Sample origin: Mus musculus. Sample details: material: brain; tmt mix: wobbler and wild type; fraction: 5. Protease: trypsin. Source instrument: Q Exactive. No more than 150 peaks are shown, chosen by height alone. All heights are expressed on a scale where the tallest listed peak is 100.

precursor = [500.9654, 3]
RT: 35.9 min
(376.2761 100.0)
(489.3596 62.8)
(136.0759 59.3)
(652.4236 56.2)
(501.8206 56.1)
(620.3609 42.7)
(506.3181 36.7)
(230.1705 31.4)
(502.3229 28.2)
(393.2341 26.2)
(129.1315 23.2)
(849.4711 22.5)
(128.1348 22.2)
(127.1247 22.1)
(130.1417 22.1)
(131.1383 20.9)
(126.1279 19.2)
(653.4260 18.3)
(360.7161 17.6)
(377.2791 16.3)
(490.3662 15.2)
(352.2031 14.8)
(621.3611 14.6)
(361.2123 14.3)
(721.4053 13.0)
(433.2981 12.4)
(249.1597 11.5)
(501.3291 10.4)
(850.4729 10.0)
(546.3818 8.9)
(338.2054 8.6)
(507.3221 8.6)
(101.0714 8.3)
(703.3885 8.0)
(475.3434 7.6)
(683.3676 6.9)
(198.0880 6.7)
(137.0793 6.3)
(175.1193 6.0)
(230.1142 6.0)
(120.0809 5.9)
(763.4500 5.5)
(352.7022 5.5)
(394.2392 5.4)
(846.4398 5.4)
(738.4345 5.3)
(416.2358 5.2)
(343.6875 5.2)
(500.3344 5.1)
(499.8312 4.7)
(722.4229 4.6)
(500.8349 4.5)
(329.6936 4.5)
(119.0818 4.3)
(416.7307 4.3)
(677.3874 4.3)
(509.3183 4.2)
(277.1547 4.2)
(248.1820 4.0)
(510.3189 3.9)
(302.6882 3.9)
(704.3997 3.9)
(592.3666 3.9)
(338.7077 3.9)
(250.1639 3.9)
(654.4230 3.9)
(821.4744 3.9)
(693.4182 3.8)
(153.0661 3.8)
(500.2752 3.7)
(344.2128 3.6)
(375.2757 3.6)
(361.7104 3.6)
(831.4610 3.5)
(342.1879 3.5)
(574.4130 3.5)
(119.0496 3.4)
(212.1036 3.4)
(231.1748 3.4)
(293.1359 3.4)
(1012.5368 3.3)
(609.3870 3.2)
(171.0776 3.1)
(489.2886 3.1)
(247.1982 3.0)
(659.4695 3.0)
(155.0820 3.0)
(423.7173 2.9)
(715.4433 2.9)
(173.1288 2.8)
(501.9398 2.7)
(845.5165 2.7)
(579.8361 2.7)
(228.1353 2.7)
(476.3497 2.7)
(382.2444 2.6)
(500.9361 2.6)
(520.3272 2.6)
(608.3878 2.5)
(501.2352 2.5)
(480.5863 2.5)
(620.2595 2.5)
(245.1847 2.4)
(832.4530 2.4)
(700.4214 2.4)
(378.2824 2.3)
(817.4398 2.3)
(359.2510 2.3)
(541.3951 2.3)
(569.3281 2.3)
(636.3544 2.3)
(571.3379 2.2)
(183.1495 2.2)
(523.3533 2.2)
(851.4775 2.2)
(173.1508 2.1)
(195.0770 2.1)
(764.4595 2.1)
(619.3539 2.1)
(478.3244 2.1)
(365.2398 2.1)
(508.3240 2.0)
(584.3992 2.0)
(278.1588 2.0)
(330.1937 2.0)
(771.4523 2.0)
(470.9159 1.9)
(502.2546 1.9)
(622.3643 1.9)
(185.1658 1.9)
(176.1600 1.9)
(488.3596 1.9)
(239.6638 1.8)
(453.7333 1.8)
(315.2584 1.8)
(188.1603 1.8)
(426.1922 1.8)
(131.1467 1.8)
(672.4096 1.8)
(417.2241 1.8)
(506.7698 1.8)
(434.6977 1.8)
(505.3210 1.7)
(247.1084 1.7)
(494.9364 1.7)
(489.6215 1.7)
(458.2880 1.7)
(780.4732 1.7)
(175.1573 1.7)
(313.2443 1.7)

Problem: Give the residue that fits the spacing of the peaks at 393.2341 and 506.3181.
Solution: Spacing 113.0840 -> leucine or isoleucine (L/I), residue mass 113.0841.

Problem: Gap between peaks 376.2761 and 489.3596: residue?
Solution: Delta = 113.0835; match: leucine or isoleucine (L/I) (residue mass 113.0841).

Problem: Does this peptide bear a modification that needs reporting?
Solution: Yes: a TMT 6/10/11-plex tag on the N-terminus and a TMT 6/10/11-plex tag on K8.

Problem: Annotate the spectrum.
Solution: 376.2761: y1 | 489.3596: y2 | 245.1847: y2(2+) | 652.4236: y3 | 393.2341: b1 | 506.3181: b2 | 620.3609: b3 | 721.4053: b4 | 849.4711: b5 | 1012.5368: b6 | 359.2510: y1-NH3 | 763.4500: y4-NH3 | 489.2886: y6-H2O(2+) | 831.4610: b5-H2O | 365.2398: a1 | 478.3244: a2 | 592.3666: a3 | 693.4182: a4 | 821.4744: a5 | 212.1036: internal TQ-H2O | 228.1353: internal LN | 230.1142: internal TQ | 249.1597: internal YI-CO | 277.1547: internal YI | 101.0714: Q immonium | 136.0759: Y immonium | 230.1705: cleaved tag | 126.1279: reporter | 127.1247: reporter | 128.1348: reporter | 129.1315: reporter | 130.1417: reporter | 131.1383: reporter | 131.1467: reporter | 137.0793: Y immonium+i | 231.1748: cleaved tag+i | 250.1639: internal YI-CO+i | 377.2791: y1+i | 378.2824: y1+2i | 394.2392: b1+i | 490.3662: y2+i | 507.3221: b2+i | 508.3240: b2+2i | 621.3611: b3+i | 622.3643: b3+2i | 653.4260: y3+i | 764.4595: y4-NH3+i | 850.4729: b5+i | 851.4775: b5+2i

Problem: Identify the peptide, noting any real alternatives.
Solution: [TMT6plex]-YLNTQYIK[TMT6plex]
Probability: 0.99
Alternative assignments: none

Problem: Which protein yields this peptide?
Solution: Cullin-2 (Cul2, Q9D4H8), residues 107 to 114.

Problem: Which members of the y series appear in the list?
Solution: y1, y2 and y3.

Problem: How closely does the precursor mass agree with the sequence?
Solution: Theoretical m/z = 500.9657, thus error = -0.7 ppm.

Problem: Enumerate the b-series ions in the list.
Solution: b1, b2, b3, b4, b5 and b6.